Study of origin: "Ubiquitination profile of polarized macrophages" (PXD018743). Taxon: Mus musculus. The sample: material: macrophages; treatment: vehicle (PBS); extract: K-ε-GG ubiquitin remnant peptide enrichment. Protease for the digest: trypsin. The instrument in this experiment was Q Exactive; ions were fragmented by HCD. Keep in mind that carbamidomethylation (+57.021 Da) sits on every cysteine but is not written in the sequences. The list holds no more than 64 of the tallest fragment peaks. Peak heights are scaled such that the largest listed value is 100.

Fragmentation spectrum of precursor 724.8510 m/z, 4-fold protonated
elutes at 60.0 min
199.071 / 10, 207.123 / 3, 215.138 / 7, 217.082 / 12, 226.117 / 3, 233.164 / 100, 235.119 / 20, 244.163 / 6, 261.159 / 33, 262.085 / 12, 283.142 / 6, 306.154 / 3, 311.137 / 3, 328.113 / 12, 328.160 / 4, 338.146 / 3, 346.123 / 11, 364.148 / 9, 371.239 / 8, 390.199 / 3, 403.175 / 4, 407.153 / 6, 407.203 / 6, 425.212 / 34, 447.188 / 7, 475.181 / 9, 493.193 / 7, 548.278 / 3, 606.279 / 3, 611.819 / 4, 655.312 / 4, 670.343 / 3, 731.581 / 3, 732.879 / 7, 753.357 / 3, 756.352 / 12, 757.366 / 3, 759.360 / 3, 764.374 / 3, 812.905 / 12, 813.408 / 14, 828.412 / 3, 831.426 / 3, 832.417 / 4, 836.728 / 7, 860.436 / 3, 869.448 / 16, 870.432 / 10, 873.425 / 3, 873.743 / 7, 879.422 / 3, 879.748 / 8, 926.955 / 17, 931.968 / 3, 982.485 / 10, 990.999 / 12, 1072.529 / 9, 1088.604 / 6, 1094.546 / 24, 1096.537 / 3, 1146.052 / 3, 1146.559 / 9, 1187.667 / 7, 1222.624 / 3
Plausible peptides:
- FLESEFYQDLCK[GG]KPQITTEPHAT, highly likely
- FLESEFYQDLCKK[GG]PQITTEPHAT, less likely
Positional isomers that this scan does not fully resolve.
PTMs: a diglycine remnant of ubiquitin on K12 | Monoisotopic mass: 2895.3749 Da | Intensity explained: 78% | Bond coverage: 14 of 22 | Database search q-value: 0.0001 | From protein: Regulator of G-protein signaling 2 (Rgs2, O08849)
Identified fragments, assuming the first: 199.071 -> int. ES-18, 207.123 -> int. PH-28, 215.138 -> int. IT, 217.082 -> int. ES, 226.117 -> int. PQ, 233.164 -> a2, 235.119 -> int. PH, 261.159 -> b2, 283.142 -> int. FY-28, 306.154 -> int. PHA, 311.137 -> int. FY, 328.113 -> int. ESE-18, 328.160 -> y3, 346.123 -> int. ESE, 364.148 -> int. SEF, 371.239 -> int. K[GG]K, 390.199 -> b3, 403.175 -> int. CK[GG], 407.153 -> int. YQD, 407.203 -> y4-18, 425.212 -> y4, 493.193 -> int. ESEF, 606.279 -> b5, 611.819 -> y11^2, 655.312 -> y6, 670.343 -> int. PQITTE, 753.357 -> b6, 756.352 -> y7, 764.374 -> y18^3, 812.905 -> y13^2, 813.408 -> y13^2 isotope, 860.436 -> y14-18^2, 869.448 -> y8, 879.422 -> y21^3, 926.955 -> y15^2, 982.485 -> y16-17^2, 990.999 -> y16^2, 1072.529 -> y17^2, 1094.546 -> y10, 1146.052 -> y18^2, 1222.624 -> y11